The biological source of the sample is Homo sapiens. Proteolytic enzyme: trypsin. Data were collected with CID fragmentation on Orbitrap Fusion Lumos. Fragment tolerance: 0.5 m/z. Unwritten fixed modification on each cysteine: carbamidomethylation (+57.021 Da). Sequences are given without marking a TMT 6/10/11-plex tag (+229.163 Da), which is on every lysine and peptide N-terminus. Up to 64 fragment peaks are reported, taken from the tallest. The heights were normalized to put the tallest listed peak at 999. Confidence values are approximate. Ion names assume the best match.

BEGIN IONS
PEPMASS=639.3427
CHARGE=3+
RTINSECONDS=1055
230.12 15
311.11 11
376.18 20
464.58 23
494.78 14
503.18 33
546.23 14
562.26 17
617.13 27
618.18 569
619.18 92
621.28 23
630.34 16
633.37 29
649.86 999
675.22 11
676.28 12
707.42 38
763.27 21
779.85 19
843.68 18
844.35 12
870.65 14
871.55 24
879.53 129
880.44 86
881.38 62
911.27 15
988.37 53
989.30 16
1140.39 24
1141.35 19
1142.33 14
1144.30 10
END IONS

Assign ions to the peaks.
376.18 -> y1; 464.58 -> b7^2; 503.18 -> b3; 562.26 -> y2; 618.18 -> b4; 619.18 -> b4 iso1; 621.28 -> y8^2; 633.37 -> precursor-H2O^3; 649.86 -> y9^2; 675.22 -> b5; 676.28 -> y3; 707.42 -> y10^2; 988.37 -> y6; 989.30 -> y6 iso1

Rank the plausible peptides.
* GSEDGPRPQSNWK	99%

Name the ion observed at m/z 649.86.
The annotation at m/z 649.86 is y9^2, which stands for the last 9 residues (GPRPQSNWK), charge 2+.